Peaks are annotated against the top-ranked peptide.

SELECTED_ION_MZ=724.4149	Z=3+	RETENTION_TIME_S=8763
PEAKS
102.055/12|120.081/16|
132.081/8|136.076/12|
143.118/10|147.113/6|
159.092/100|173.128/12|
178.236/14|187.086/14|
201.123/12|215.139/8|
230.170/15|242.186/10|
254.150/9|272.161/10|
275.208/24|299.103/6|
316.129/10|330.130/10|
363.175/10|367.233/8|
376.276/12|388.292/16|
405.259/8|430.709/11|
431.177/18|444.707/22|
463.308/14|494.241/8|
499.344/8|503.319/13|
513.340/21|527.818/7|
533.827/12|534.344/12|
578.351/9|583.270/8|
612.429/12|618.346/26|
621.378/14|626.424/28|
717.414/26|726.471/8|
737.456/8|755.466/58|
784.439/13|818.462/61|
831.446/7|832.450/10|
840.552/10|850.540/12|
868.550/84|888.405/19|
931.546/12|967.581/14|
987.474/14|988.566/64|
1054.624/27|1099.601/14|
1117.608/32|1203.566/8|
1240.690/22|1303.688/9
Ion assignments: 376.276 (y1), 513.340 (y2), 755.466 (y4), 868.550 (y5), 1054.624 (y6), 527.818 (y6^2+), 988.566 (b6), 1117.608 (b7), 1303.688 (b8), 737.456 (y4-H2O), 850.540 (y5-H2O), 1099.601 (b7-H2O), 102.055 (E immonium), 159.092 (W immonium), 230.170 (cleaved tag)
Candidates:
1. M[Oxidation]IK[TMT6plex]EQIEWLIEHK[TMT6plex] 0.95
Modifications: oxidation on M1, a TMT 6/10/11-plex tag on K3 and a TMT 6/10/11-plex tag on K13 | Formula: C94[13C]8H165N21[15N]2O26S | Monoisotopic mass: 2170.2226 Da | Matched intensity: 41% | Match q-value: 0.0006 | Protein: Cullin-5 (CUL5, G1FQD7) | Residues: 752-764 | Organism: Felis catus | Observed mass: 2170.223 Da

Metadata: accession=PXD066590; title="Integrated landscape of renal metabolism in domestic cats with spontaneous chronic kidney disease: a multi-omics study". The specimen is from Felis catus. Digestion of the proteins employed trypsin. Instrument | Orbitrap Fusion Lumos.